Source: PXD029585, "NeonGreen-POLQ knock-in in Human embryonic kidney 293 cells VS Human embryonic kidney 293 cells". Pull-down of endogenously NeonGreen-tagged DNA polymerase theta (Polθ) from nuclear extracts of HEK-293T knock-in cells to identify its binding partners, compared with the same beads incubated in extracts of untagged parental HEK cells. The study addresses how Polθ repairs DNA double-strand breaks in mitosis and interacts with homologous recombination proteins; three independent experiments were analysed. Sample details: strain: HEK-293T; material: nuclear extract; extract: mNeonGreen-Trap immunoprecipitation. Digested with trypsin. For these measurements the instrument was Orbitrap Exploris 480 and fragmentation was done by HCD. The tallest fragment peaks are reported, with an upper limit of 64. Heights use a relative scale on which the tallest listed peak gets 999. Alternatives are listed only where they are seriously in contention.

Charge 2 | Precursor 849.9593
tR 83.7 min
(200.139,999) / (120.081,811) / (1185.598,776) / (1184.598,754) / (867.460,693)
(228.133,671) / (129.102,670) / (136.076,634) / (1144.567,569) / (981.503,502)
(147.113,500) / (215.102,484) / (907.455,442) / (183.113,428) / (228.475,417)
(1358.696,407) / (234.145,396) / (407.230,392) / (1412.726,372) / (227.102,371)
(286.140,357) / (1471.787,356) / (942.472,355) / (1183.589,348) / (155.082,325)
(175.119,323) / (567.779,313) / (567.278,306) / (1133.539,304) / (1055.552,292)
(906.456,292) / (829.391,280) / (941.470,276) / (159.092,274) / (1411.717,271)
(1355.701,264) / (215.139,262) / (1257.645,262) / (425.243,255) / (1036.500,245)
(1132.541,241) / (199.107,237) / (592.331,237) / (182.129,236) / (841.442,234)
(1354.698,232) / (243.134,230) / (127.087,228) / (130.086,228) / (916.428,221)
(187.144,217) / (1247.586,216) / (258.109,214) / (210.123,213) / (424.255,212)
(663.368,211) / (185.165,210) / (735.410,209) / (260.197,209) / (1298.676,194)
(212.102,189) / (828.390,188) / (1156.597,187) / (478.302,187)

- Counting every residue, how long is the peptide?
  Peptide length = 14 residues.

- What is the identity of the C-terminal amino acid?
  Lysine (K).

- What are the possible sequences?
  QVLTLYNPYEFALK
Confidence: 0.99

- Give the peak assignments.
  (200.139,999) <a2> / (120.081,811) <imm F> / (1185.598,776) <?> / (1184.598,754) <?> / (867.460,693) <y7>
(228.133,671) <b2> / (129.102,670) <y1-H2O> / (136.076,634) <imm Y> / (1144.567,569) <y9> / (981.503,502) <y8>
(147.113,500) <y1> / (215.102,484) <?> / (907.455,442) <?> / (183.113,428) <?> / (228.475,417) <?>
(1358.696,407) <y11> / (234.145,396) <?> / (407.230,392) <?> / (1412.726,372) <?> / (227.102,371) <?>
(286.140,357) <?> / (1471.787,356) <y12> / (942.472,355) <?> / (1183.589,348) <?> / (155.082,325) <?>
(175.119,323) <?> / (567.779,313) <?> / (567.278,306) <?> / (1133.539,304) <?> / (1055.552,292) <?>
(906.456,292) <?> / (829.391,280) <?> / (941.470,276) <?> / (159.092,274) <?> / (1411.717,271) <?>
(1355.701,264) <?> / (215.139,262) <?> / (1257.645,262) <y10> / (425.243,255) <b4-NH3> / (1036.500,245) <?>
(1132.541,241) <?> / (199.107,237) <?> / (592.331,237) <?> / (182.129,236) <?> / (841.442,234) <p-NH3²⁺>
(1354.698,232) <?> / (243.134,230) <?> / (127.087,228) <?> / (130.086,228) <y1-NH3> / (916.428,221) <?>
(187.144,217) <?> / (1247.586,216) <?> / (258.109,214) <?> / (210.123,213) <b2-H2O> / (424.255,212) <b4-H2O>
(663.368,211) <?> / (185.165,210) <?> / (735.410,209) <?> / (260.197,209) <y2> / (1298.676,194) <?>
(212.102,189) <?> / (828.390,188) <?> / (1156.597,187) <?> / (478.302,187) <y4>

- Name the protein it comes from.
  Motile sperm domain-containing protein 1 (MOSPD1, Q9UJG1), residues 36 to 49.

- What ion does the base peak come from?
  Identity of m/z 200.139: a2 - the first 2 residues (QV), charge 1+, minus CO.

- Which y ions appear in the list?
  y1, y2, y4, y7, y8, y9, y10, y11 and y12.

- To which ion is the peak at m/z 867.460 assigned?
  m/z 867.460 corresponds to y7, i.e. the last 7 residues (PYEFALK), charge 1+.